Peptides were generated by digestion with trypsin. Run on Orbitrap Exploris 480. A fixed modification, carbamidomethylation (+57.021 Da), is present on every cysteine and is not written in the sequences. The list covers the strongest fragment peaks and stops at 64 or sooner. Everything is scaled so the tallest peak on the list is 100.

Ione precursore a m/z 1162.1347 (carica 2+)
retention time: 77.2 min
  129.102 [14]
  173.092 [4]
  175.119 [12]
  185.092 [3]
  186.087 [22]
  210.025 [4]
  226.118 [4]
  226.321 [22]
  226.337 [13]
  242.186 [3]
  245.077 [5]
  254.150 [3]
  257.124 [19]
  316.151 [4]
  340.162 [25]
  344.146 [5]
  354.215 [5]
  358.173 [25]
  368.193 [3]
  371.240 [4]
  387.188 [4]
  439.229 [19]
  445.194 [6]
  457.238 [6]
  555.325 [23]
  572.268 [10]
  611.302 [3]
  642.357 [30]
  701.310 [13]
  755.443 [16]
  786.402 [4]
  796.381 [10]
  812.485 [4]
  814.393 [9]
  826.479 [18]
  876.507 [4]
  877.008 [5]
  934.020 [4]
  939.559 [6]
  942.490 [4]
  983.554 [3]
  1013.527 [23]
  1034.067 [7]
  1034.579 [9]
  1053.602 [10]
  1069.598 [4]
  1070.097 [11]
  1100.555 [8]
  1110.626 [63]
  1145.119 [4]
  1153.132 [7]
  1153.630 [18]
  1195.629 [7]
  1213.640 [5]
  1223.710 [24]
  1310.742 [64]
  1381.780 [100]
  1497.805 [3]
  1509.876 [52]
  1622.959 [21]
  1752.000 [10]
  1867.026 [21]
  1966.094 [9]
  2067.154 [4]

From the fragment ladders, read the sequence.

A precursor at m/z 1162.1347 with charge 2+ means a neutral mass of 2322.255 Da.

Beginning at water plus a proton (19.018), read the y ions from the C-terminus:
y1 175.119: +156.101 = R
y3 371.240: +196.121 = a mass that would fit P + V
y5 555.325: +184.085 = a mass that would fit P + S
y6 642.357: +87.032 = S
y7 755.443: +113.086 = L/I
y8 826.479: +71.036 = A
y9 939.559: +113.080 = L/I
y10 1053.602: +114.043 = N
y11 1110.626: +57.024 = G
y12 1223.710: +113.084 = L/I
y13 1310.742: +87.032 = S
y14 1381.780: +71.038 = A
y15 1509.876: +128.096 = K
y16 1622.959: +113.083 = L/I
y17 1752.000: +129.041 = E
y18 1867.026: +115.026 = D
y19 1966.094: +99.068 = V
y20 2067.154: +101.060 = T
MH+ exceeds the last y ion by 256.11, corresponding to possibly Q + Q

The b ladder begins at 1.007 (a proton) and is read from the N-terminus:
b2 186.087: +185.080 = a mass that would fit A + N, or G + Q
b3 257.124: +71.037 = A
b4 358.173: +101.049 = T
b5 457.238: +99.065 = V
b6 572.268: +115.030 = D
b7 701.310: +129.042 = E
b8 814.393: +113.083 = L/I
b9 942.490: +128.097 = K
b10 1013.527: +71.037 = A
b11 1100.555: +87.028 = S
b12 1213.640: +113.085 = L/I

From these steps alone: [185.080]ATVDELKASLGNLALS[184.085][196.121]R. Leu and Ile weigh the same, so both are written L.

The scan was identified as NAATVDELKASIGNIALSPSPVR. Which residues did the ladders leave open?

Gap 185.080 -> NA (185.080)
Gap 184.085 -> PS (184.085)
Gap 196.121 -> PV (196.121)
The whole peptide comes to 2322.254 Da, against 2322.255 measured.

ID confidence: 99%
Peaks accounted for:
y1	175.12
y3	371.24
y5	555.33
y6	642.36
y7	755.44
y8	826.48
y9	939.56
y10	1053.60
y11	1110.63
y12	1223.71
y13	1310.74
y14	1381.78
y15	1509.88
y16	1622.96
y17	1752.00
y17 2+	876.51
y18	1867.03
y18 2+	934.02
y19	1966.09
y19 2+	983.55
y20	2067.15
y20 2+	1034.07
y21 2+	1069.60
b2	186.09
b3	257.12
b4	358.17
b5	457.24
b6	572.27
b7	701.31
b8	814.39
b9	942.49
b10	1013.53
b11	1100.56
b12	1213.64
y3-NH3	354.22
b4-H2O	340.16
b5-H2O	439.23
b8-H2O	796.38
b12-H2O	1195.63
a8	786.40
precursor-H2O 2+	1153.13
precursor-NH3 2+	1153.63
internal-AT	173.09
internal-SP	185.09
internal-LK	242.19
internal-DE	245.08
internal-TVD	316.15
internal-VDE	344.15
internal-ATVD	387.19
internal-TVDE	445.19
y17 2+ M+1	877.01